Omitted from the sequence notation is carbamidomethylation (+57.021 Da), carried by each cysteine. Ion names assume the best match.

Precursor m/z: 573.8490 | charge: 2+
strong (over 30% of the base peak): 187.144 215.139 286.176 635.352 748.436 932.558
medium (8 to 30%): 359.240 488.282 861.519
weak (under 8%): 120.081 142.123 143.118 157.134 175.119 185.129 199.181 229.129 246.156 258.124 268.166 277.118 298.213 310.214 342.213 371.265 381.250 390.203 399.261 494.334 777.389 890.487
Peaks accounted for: 175.119 [y1] | 246.156 [y2] | 359.240 [y3] | 488.282 [y4] | 635.352 [y5] | 748.436 [y6] | 861.519 [y7] | 932.558 [y8] | 215.139 [b2] | 286.176 [b3] | 399.261 [b4] | 229.129 [y2-NH3] | 342.213 [y3-NH3] | 268.166 [b3-H2O] | 381.250 [b4-H2O] | 494.334 [b5-H2O] | 187.144 [a2] | 371.265 [a4] | 157.134 [internal IA-CO] | 185.129 [internal IA] | 277.118 [internal FE] | 298.213 [internal IAL] | 390.203 [internal LFE] | 120.081 [immonium F]
Sequence: TIALLFELAR [very high, 99%]
Mods: none | Chemical formula: C54H91N13O14 | Precursor error: +2.3 ppm | Cleavages seen: 8 of 9 | Source protein: Interferon-related developmental regulator 2 (IFRD2, Q12894) | Position in protein: 283-292 | Taxon: Homo sapiens

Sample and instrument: The sample originates from Homo sapiens. MS2 fragmentation method: HCD.